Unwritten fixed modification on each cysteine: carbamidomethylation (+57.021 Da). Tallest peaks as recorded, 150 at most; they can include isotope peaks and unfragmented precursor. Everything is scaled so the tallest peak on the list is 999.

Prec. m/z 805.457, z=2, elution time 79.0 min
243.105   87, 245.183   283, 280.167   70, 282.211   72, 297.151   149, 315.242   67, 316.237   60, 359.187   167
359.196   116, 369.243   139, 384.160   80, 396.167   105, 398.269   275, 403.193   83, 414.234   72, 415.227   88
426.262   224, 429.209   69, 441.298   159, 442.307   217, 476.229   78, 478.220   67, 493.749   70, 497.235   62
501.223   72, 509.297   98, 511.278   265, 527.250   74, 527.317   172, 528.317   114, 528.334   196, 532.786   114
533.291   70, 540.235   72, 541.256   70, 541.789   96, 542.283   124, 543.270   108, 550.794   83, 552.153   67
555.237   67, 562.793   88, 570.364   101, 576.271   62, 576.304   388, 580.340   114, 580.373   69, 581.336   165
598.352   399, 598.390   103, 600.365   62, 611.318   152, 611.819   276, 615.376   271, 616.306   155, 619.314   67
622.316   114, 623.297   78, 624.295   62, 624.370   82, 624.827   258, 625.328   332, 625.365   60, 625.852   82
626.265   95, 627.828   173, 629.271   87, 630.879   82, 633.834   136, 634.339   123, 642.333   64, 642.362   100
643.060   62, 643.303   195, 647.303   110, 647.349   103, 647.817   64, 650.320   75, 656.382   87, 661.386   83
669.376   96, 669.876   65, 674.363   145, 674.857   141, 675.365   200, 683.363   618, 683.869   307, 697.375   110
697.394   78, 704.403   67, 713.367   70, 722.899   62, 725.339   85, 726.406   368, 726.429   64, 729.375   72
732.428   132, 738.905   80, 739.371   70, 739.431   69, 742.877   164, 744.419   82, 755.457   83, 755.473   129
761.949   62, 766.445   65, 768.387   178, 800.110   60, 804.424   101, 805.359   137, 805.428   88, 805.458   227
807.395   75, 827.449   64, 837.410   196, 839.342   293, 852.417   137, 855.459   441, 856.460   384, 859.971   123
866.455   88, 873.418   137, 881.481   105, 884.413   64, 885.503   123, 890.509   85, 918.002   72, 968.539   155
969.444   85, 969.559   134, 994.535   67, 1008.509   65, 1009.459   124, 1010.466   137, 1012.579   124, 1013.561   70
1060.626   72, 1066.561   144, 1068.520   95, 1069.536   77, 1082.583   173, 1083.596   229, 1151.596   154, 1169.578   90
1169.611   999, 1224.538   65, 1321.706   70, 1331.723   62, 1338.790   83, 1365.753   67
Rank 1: AILQTAQELNSPVIL
Estimated confidence: 99%
Chemical formula: C72H124N18O23 | Theoretical neutral mass: 1608.9087 Da | Explained intensity: 29% | Bond coverage: 9 of 14 | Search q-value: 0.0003 | Observed mass: 1608.899 Da | Cleavage: one end was not made by the enzyme | Order not fixed by the main ion series: A1-Q4, P12-V13
Annotated peaks:
b11 1169.611
b8 855.459
b6 598.352
b8 iso1 856.460
b7 726.406
y2 245.183
y10 1083.596
parent^2 805.458
b4 426.262
y5 528.334
b10 1082.583
b5 527.317
b6-17 581.336
y4 441.298
b9 968.539
b11-18 1151.596
y10-17 1066.561
y7 755.473
y9 1012.579
b5 iso1 528.317
b6-18 580.340
b5-18 509.297
y6-18 624.370
LQTA internal 414.234
QTAQ internal 429.209
y9-18 994.535
b13 1365.753
y6-17 625.365

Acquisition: The digesting enzyme was trypsin.